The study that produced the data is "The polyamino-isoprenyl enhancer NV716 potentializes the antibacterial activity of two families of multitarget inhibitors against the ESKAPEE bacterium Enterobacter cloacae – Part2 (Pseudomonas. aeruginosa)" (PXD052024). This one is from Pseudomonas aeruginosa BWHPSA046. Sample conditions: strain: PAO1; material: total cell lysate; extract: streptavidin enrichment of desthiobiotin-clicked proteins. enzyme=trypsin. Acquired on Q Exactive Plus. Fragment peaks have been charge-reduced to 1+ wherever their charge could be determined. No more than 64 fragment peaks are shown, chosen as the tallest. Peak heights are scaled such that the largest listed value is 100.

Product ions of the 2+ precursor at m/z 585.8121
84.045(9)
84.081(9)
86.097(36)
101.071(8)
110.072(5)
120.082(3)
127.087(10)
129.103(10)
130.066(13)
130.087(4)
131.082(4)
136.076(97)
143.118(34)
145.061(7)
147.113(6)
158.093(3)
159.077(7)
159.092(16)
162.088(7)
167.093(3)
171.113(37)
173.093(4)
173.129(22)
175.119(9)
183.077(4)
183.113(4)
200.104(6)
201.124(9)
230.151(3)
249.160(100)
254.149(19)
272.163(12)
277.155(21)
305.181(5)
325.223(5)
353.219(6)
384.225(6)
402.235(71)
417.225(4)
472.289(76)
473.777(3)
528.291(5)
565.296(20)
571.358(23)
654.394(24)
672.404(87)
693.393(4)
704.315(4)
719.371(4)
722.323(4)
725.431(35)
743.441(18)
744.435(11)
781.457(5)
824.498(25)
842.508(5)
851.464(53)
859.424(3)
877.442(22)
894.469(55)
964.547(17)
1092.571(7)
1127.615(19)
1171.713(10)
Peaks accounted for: 147.113 is y1+, 305.181 is y3+, 402.235 is y4+, 565.296 is y5+, 894.469 is y8+, 277.155 is b2+, 129.103 is y1-H2O+, 130.087 is y1-NH3+, 230.151 is y2-H2O+, 384.225 is y4-H2O+, 719.371 is y6-NH3+, 877.442 is y8-NH3+, 249.160 is a2+, 254.149 is int. LGT-H2O, 272.163 is int. LGT, 84.081 is imm(K-NH3), 86.097 is imm(L/I), 136.076 is imm(Y)
Top hit: YLGTK(+43.01)YPGTK - 0.90
Formula: C54H83N13O16; Calculated monoisotopic mass: 1169.6081 Da; Mass error: +1.3 ppm; Cleavages seen: 5 of 9; Order taken from the database: Y1-L2, G3-K5, G8-T9